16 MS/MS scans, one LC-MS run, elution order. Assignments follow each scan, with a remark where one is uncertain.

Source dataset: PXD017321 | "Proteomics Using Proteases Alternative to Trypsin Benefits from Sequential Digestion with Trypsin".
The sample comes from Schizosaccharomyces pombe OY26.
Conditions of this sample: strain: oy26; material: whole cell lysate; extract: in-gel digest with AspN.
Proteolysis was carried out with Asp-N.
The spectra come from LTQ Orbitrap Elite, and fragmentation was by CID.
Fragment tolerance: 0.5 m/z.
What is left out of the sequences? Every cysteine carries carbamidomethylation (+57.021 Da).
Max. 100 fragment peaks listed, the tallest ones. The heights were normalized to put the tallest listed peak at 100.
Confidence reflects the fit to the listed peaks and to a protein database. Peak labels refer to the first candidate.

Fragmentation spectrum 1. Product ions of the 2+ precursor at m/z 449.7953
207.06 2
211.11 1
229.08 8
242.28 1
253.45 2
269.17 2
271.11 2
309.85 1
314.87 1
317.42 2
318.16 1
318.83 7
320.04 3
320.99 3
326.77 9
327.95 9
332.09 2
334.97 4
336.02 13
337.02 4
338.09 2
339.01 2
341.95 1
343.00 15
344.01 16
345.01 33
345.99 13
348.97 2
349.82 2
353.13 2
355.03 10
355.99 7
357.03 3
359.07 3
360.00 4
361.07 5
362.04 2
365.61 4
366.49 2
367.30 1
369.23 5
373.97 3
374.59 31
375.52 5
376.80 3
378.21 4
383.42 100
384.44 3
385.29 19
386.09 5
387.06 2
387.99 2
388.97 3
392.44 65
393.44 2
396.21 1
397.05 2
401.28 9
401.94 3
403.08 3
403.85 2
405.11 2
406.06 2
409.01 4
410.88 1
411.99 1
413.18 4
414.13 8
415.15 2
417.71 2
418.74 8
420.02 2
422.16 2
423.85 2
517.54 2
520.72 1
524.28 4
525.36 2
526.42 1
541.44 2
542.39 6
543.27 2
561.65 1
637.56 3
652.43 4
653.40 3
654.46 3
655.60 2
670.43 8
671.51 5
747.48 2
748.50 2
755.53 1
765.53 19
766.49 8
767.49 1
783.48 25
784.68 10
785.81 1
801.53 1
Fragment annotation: b6-H2O++ at 383.42; b6++ at 392.44; b6 at 783.48; y6++ at 385.29; b6-H2O at 765.53; b5 at 670.43; y2 at 229.08; b3 at 414.13; b4 at 542.39; b5 M+1 at 671.51; b5-H2O at 652.43; b4-H2O at 524.28; b4 M+1 at 543.27; b3 M+1 at 415.15
Rank 1: EKRKKLP (90%)

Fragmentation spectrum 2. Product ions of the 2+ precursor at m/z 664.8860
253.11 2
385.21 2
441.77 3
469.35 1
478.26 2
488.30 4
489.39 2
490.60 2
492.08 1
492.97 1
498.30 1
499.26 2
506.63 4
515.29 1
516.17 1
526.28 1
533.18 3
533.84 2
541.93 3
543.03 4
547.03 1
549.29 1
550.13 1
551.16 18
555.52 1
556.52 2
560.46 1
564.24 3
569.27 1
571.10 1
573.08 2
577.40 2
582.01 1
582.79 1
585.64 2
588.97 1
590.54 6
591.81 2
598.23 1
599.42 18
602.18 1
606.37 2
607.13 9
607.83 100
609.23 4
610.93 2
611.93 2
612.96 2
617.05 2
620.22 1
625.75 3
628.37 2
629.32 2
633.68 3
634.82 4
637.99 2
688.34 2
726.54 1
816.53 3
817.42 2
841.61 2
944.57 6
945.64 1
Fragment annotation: y10++ at 607.83; y9++ at 551.16; b10++ or y5-H2O at 599.42; y8 at 944.57; y4 at 488.30; y7 at 816.53; b7 at 841.61; y6 at 688.34; y4 M+1 at 489.39; y7 M+1 at 817.42; y8 M+1 at 945.64
Rank 1: DLRKKAEREAL (99%)

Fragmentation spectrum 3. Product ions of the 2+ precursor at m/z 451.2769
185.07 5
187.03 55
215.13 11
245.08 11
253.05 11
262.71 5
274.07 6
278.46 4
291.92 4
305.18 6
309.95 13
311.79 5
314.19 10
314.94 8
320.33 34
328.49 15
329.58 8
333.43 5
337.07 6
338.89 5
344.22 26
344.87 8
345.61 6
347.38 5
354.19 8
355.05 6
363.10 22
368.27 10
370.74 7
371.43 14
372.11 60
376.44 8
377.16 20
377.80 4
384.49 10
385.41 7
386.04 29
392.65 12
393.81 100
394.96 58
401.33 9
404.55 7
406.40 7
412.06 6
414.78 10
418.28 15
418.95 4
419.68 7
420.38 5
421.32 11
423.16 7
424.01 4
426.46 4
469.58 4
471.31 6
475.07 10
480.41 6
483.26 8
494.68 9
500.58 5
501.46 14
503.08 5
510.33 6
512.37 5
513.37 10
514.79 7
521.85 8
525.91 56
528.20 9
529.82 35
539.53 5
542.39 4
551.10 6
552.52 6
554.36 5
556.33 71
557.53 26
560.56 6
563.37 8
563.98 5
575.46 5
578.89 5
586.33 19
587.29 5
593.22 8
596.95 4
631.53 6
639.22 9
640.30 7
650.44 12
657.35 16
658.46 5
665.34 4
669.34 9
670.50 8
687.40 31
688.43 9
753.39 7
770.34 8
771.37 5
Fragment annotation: y7++ at 393.81; a2 at 187.03; y6 at 687.40; y6++ at 344.22; b5 at 586.33; b6 at 657.35; y2 at 245.08; b2 at 215.13; y6 M+1 at 688.43; b7-NH3 at 753.39; a3 at 274.07; b5 M+1 at 587.29; b6 M+1 at 658.46
Rank 1: DVSRKALL (80%)

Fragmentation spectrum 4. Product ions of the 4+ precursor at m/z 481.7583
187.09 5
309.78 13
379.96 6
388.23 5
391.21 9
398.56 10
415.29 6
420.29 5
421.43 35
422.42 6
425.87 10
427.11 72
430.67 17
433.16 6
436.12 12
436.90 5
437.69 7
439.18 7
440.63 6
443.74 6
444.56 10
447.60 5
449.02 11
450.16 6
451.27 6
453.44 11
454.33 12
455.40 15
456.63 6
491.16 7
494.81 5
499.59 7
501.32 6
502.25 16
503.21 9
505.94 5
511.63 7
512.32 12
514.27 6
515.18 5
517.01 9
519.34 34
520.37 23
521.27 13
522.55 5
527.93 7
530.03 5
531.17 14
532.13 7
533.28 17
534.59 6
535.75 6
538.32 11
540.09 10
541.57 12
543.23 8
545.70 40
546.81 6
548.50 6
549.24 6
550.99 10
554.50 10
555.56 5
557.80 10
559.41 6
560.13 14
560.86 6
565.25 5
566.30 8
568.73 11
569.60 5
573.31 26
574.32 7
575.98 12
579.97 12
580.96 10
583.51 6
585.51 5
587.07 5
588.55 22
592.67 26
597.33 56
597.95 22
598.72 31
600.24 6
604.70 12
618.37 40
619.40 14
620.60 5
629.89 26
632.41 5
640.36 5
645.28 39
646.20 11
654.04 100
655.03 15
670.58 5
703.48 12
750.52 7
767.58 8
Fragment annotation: b12++ at 654.04; b11++ at 597.33; y5 at 618.37; y4 at 519.34; b16+++ at 598.72; b8++ at 455.40; y5 M+1 at 619.40; b13++ at 703.48; b10++ at 568.73; y3 at 391.21; b2 at 187.09
Rank 1: DAGKRDEHINGLVQKML (95%)

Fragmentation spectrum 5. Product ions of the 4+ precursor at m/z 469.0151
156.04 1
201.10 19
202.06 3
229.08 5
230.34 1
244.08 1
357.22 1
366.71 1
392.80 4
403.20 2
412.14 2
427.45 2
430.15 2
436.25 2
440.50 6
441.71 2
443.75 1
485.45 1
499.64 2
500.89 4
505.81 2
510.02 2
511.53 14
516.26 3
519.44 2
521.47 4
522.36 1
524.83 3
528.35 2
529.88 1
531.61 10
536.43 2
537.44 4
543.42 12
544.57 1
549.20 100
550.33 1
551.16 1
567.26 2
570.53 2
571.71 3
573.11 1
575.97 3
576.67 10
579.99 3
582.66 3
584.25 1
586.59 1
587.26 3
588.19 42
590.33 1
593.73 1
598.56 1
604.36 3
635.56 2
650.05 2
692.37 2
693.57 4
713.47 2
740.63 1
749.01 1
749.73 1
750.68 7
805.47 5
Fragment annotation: y14+++ at 549.20; y10++ at 588.19; a2 at 201.10; y13+++ at 511.53; y14-H2O+++ or y14-NH3+++ at 543.42; b15+++ at 576.67; b2 at 229.08; y5 at 604.36; y5-NH3 at 587.26; b11++ at 635.56; b5-H2O at 567.26
Rank 1: DILSRLKDAEKSKELQ (90%)

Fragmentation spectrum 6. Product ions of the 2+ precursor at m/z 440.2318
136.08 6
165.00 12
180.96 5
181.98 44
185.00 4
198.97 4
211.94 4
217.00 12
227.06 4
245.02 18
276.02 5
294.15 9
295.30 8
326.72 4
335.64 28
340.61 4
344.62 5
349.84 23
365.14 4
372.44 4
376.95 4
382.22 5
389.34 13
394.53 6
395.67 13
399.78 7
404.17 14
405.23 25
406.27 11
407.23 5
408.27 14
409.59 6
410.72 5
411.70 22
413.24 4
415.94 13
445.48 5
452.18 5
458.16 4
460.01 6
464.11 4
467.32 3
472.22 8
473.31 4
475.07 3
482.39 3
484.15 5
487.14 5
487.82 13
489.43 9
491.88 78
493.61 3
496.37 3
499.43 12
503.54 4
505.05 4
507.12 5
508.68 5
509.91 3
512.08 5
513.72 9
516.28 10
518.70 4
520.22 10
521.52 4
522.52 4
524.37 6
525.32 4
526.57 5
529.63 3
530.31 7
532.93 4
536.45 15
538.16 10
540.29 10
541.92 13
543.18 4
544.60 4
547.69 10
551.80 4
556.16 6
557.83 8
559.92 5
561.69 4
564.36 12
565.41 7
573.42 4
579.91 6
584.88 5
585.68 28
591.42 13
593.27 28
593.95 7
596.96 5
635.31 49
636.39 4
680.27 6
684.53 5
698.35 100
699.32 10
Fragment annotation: b6 at 698.35; y5 at 635.31; y1 at 181.98; b2 at 245.02; y3 at 408.27; y4 at 564.36; a2 at 217.00; b6 M+1 at 699.32; b4 at 472.22; immonium Y at 136.08; y5 M+1 at 636.39; b2-H2O at 227.06
Rank 1: DEARLLY (98%)

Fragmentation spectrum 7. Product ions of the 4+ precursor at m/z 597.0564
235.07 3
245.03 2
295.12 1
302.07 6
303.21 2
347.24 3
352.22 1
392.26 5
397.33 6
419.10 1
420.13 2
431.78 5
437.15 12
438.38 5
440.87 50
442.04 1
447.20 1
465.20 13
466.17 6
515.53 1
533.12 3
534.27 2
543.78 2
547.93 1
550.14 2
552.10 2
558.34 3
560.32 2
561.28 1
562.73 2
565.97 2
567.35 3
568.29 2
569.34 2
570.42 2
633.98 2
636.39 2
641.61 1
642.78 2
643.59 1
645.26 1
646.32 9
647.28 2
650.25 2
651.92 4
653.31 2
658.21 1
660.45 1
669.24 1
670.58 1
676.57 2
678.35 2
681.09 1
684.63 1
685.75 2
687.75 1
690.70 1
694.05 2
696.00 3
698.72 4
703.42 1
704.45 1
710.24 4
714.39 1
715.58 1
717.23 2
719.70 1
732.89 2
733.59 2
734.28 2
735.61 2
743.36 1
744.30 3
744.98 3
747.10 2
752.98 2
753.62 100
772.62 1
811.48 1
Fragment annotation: -
Rank 1: none found

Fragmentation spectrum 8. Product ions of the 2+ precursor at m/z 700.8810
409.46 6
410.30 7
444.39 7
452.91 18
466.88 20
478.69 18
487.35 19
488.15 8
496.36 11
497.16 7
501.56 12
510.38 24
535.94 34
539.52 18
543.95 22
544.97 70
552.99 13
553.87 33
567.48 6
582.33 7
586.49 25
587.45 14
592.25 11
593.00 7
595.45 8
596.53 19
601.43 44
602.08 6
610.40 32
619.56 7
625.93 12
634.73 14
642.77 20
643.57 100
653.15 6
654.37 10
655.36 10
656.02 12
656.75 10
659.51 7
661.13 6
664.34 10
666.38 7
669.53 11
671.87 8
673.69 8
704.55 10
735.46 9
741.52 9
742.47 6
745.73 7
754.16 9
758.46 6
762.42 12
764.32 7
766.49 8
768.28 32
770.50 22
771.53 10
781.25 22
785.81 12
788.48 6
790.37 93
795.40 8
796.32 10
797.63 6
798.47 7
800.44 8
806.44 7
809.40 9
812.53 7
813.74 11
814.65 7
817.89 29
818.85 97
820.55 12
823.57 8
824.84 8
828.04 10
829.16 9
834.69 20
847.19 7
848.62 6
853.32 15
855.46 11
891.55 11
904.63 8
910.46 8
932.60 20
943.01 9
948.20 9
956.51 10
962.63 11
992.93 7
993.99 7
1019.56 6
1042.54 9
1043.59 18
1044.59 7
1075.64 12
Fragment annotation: y11++ at 643.57; b10++ at 553.87; b11++ at 610.40; b8 at 932.60; y9 at 1075.64; y8 at 962.63; b6-H2O at 664.34; b5 at 595.45; y7 at 806.44; y5 at 582.33; a5 at 567.48; b9 at 1019.56; y7-H2O at 788.48
Rank 1: DPIIRSHLSSLY (99%)

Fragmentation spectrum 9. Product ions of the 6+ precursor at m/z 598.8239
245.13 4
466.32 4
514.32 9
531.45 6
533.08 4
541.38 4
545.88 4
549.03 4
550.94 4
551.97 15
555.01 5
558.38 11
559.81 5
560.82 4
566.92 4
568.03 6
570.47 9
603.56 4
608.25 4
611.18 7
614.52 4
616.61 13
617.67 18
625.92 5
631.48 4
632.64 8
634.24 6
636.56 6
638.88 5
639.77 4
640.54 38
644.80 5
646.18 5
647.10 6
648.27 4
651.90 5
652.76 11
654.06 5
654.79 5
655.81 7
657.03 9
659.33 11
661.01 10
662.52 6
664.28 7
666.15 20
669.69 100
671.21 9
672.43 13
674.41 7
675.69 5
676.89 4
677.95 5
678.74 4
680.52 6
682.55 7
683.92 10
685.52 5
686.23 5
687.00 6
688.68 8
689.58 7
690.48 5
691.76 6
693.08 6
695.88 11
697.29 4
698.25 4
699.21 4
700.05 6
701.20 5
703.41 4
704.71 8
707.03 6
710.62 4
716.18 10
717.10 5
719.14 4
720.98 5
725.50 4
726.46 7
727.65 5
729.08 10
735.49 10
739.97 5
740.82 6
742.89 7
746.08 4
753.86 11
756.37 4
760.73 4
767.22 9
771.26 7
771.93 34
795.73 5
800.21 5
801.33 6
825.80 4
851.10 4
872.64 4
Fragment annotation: -
Rank 1: no confident match

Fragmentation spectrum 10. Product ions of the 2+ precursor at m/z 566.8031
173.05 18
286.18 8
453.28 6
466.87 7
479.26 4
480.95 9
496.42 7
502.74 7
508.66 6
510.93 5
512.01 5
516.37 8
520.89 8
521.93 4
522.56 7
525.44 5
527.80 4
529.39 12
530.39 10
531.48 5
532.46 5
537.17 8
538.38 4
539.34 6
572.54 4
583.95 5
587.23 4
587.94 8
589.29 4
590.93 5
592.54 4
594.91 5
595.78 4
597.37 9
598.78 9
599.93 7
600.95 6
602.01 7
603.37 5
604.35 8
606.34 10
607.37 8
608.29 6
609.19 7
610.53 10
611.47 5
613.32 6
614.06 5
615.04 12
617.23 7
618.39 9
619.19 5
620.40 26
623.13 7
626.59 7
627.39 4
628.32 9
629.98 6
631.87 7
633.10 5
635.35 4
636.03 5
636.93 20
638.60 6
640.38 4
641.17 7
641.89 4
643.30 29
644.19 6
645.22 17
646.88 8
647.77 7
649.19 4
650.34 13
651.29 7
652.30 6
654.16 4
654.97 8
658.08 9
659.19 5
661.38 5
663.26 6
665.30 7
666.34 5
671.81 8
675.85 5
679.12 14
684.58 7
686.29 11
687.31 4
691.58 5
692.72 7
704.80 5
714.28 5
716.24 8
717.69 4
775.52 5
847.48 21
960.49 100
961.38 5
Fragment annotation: b8 at 960.49; b7 at 847.48; y2 at 173.05; b9++ at 529.39; b8++ at 480.95; y3 at 286.18; y7 at 775.52; b8 M+1 at 961.38
Rank 1: DLEARVYLPG (95%)

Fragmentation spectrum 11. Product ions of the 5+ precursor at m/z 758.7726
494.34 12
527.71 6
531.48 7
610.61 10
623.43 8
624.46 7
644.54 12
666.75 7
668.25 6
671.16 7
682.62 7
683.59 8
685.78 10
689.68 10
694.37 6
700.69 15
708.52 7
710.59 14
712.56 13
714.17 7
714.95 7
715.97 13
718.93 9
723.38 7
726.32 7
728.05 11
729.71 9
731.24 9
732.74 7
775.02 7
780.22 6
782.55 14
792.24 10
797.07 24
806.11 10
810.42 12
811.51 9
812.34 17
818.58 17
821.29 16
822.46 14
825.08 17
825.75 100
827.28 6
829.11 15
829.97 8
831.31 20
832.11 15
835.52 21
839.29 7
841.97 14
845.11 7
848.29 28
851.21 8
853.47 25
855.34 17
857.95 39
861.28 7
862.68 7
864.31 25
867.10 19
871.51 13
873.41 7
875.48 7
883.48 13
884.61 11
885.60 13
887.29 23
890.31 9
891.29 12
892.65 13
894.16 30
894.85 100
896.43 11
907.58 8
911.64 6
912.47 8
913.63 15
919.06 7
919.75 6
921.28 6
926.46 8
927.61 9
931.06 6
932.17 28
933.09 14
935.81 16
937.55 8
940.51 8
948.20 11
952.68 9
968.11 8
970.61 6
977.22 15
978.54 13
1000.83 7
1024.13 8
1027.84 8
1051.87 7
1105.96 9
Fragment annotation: -
Rank 1: no peptide assigned

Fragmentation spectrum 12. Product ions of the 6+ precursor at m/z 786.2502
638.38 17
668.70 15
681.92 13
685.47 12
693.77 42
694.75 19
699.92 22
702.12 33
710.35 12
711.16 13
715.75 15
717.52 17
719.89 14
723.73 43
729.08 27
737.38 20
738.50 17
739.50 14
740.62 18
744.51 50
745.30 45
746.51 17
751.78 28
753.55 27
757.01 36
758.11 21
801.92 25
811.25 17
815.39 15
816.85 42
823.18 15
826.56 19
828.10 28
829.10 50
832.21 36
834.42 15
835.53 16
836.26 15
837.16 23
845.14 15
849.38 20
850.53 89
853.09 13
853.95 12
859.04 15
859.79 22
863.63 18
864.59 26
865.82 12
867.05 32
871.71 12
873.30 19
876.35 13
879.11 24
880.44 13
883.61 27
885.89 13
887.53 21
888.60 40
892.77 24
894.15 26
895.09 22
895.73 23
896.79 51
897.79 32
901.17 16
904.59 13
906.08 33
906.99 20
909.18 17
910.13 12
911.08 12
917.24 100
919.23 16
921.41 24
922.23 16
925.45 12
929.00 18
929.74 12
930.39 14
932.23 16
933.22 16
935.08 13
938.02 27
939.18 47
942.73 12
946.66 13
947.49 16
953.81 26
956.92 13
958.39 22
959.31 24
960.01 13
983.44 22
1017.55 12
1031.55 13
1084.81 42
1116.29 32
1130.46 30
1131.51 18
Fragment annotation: -
Rank 1: no reliable match

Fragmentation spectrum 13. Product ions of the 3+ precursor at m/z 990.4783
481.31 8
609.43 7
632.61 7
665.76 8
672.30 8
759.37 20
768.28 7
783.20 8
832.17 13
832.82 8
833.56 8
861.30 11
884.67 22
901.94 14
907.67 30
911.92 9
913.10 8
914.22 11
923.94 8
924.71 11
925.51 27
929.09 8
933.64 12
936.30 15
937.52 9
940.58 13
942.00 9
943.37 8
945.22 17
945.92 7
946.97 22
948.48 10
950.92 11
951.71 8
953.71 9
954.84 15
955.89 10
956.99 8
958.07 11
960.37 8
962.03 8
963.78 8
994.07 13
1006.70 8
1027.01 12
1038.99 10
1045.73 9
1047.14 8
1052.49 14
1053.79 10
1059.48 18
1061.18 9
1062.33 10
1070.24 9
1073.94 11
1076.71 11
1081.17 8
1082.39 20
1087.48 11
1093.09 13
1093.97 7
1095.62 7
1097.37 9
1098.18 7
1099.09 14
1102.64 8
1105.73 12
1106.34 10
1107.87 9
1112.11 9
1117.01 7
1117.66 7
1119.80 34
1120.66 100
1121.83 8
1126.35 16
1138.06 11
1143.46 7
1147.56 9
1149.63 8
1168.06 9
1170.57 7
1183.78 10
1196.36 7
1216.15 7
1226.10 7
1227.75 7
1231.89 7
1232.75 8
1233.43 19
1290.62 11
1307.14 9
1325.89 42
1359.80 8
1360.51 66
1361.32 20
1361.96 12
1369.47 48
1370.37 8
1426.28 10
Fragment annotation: y10 at 1120.66; b22-H2O++ or b22-NH3++ at 1360.51; b22++ at 1369.47; b21++ at 1325.89; b17++ at 1119.80; b14++ at 925.51; b19++ at 1233.43; b13++ at 861.30; b7 at 960.37; y10 M+1 at 1121.83; b9++ at 609.43
Rank 1: DRIKHFYWALWFGEEPYPENASIT (95%)

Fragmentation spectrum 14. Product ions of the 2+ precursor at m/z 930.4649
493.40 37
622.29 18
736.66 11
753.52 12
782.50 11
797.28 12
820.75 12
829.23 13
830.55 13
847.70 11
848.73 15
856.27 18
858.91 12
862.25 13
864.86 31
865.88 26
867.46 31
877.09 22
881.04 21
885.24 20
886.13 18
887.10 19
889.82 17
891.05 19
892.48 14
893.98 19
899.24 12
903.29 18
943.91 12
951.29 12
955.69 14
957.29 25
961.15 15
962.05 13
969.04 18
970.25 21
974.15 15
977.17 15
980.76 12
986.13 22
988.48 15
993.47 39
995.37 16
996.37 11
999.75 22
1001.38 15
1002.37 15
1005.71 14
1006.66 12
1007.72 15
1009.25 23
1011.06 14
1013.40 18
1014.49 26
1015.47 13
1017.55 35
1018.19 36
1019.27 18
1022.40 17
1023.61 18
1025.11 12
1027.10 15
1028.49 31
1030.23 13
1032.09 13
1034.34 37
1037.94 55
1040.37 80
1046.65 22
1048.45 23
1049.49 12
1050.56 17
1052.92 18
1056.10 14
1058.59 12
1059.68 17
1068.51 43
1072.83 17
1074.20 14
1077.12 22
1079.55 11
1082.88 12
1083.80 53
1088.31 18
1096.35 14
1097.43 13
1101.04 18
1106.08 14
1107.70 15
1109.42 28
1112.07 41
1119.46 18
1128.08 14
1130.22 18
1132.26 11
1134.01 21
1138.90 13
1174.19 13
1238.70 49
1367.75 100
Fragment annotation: b12 at 1367.75; b11 at 1238.70; b9 at 993.47; y4 at 493.40; y7 at 867.46; y5 at 622.29; b10 at 1107.70; y6 at 753.52
Rank 1: DSLQSVHILNMEPYTL (80%)

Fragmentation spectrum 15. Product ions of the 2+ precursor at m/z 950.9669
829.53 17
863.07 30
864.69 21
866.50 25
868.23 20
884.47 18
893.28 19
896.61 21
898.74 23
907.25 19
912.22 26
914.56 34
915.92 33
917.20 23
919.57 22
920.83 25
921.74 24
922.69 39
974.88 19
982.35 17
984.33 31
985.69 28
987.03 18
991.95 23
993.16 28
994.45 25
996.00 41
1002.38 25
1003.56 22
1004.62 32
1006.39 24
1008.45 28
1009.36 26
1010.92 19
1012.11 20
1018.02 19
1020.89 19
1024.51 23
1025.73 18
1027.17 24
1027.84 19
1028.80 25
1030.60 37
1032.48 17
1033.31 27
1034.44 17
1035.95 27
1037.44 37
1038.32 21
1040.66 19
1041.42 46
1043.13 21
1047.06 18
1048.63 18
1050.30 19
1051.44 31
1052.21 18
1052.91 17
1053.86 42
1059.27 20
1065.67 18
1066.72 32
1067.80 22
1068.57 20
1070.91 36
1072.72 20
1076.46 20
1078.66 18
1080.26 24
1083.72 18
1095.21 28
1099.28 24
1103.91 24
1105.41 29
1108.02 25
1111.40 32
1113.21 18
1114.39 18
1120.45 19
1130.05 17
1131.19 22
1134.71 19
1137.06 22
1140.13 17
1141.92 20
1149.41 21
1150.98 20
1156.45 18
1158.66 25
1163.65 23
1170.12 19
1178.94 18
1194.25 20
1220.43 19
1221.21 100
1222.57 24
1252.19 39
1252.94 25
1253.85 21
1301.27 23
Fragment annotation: -
Rank 1: none found

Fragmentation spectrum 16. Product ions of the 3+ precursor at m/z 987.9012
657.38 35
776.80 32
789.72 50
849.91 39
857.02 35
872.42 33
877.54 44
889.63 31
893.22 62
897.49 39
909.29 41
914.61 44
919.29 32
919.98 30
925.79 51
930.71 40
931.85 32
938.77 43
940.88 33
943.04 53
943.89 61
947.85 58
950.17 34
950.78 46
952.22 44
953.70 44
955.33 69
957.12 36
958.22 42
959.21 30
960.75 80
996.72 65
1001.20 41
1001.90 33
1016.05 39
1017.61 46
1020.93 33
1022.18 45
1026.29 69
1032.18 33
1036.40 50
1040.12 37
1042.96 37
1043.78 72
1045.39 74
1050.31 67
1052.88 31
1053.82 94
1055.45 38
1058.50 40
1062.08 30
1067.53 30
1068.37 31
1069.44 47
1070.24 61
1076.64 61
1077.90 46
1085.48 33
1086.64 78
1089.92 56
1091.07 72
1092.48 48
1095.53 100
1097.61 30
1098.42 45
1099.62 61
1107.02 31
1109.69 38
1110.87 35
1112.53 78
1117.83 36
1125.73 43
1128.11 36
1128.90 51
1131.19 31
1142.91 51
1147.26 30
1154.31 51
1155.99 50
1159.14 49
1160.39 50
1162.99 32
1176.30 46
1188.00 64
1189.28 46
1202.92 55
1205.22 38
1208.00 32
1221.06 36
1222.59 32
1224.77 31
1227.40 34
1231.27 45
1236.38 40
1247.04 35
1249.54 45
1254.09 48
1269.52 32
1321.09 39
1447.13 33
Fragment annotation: -
Rank 1: unassigned